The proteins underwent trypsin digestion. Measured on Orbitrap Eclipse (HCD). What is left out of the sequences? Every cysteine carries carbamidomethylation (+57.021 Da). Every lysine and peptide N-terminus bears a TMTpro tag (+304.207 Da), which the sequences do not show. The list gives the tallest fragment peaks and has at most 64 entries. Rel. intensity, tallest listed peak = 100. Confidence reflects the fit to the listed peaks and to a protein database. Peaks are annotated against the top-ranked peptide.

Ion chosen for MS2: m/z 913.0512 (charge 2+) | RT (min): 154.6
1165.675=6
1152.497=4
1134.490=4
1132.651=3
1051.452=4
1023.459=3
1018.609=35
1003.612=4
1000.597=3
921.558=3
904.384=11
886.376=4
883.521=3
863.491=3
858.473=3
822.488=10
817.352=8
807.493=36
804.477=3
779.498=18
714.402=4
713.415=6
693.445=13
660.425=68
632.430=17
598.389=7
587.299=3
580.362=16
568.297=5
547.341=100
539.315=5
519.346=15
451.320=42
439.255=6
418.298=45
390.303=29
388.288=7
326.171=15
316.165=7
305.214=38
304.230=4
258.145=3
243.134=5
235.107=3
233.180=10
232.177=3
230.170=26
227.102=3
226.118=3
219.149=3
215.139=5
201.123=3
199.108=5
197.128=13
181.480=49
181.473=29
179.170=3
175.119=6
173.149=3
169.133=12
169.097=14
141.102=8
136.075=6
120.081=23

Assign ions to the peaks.
451.320 = y1, 580.362 = y2, 693.445 = y3, 822.488 = y4, 921.558 = y5, 1018.609 = y6, 1165.675 = y7, 418.298 = b1, 547.341 = b2, 660.425 = b3, 807.493 = b4, 1003.612 = b6, 1132.651 = b7, 804.477 = y4-H2O, 1000.597 = y6-H2O, 390.303 = a1, 519.346 = a2, 632.430 = a3, 779.498 = a4, 169.133 = int(PV-CO), 197.128 = int(PV), 215.139 = int(EL-CO), 243.134 = int(EL), 326.171 = int(PVE), 439.255 = int(PVEL), 568.297 = int(PVELE), 120.081 = Imm-F, 305.214 = whole tag

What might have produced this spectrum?
1) LELFPVELEK | very strong, 99%